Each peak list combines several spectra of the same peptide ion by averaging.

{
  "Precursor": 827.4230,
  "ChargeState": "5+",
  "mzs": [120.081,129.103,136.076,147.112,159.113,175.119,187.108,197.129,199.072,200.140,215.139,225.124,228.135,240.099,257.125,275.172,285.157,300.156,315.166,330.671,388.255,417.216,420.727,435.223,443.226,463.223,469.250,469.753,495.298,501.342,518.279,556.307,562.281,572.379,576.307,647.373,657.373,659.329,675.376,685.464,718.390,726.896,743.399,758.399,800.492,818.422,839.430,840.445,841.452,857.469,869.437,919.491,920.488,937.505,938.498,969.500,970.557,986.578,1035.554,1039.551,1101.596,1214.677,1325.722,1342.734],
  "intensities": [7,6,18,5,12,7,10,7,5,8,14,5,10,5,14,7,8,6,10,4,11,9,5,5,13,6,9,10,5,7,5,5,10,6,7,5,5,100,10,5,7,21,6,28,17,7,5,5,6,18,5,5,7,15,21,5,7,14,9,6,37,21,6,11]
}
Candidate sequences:
1. ELGYLVPQPDHVTVETTGIDSEITSQAGPQLVVPAMNAR, 90%
Elemental formula: C180H290N48O61S
Matched intensity: 40%
Ion assignments: y1 175.12, y5 562.28, y6 659.33, y7 758.40, y8 857.47, y9 970.56, b3 300.16, b4 463.22, b5 576.31, b6 675.38, b15²⁺ 839.43, y8-NH3 840.45, y8-NH3²⁺ 420.73, b2-H2O 225.12, b6-H2O 657.37, a2 215.14, a4 435.22, a6 647.37, internal-QAG 257.13, imm. Y 136.08

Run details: The sample analysed here came from Escherichia coli. Ions fragmented via HCD.